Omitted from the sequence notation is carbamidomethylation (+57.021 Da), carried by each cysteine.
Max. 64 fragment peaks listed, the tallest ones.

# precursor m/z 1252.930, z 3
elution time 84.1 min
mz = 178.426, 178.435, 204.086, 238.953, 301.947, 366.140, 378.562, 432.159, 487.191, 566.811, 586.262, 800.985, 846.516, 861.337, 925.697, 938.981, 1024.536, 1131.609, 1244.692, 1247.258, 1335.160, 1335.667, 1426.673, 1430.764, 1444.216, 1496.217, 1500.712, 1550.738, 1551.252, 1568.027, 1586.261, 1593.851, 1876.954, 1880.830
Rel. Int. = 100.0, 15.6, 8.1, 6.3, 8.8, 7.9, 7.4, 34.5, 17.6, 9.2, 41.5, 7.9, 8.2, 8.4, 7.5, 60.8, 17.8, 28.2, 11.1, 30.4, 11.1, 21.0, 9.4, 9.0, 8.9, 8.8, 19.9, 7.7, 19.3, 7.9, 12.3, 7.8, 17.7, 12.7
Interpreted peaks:
- y10, 1131.609
- y11, 1244.692
- y12, 1430.764
- y13, 1593.851
- y16, 1876.954
- y16++, 938.981
- y23++, 1335.160
- y27++, 1550.738
- y28++, 1586.261
- b5, 487.191
- b6, 586.262
- b18, 1880.830
- parent-NH3+++, 1247.258
- y23++ iso1, 1335.667
- y27++ iso1, 1551.252
First choice: [Gln->pyro-Glu]-QGFGNVATNTDGKNYCGLPGEYWLGNDKISQLTR (probable)
Mods: cyclisation to pyroglutamate on the N-terminus; Monoisotopic mass: 3755.7638 Da; Matched intensity: 50%; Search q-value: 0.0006; From protein: Fibrinogen beta chain (FGB, P02675); Position in protein: 301-334; Taxon: Homo sapiens; Neutral mass: 3755.768 Da; Residues the ladder does not order: Q1-N5, T8-D11, G12-L18, P19-E21, G25-R34

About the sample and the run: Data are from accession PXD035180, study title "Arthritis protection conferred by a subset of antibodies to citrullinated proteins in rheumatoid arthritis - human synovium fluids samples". The specimen is from Homo sapiens. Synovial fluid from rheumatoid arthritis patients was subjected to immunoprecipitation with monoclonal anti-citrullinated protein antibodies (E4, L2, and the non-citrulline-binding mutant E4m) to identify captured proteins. The sample: material: synovial fluid, immunoprecipitated; clinical group: rheumatoid arthritis. The peptides come from proteins digested with trypsin. MS2 spectra: HCD, acquired on Orbitrap Fusion Lumos.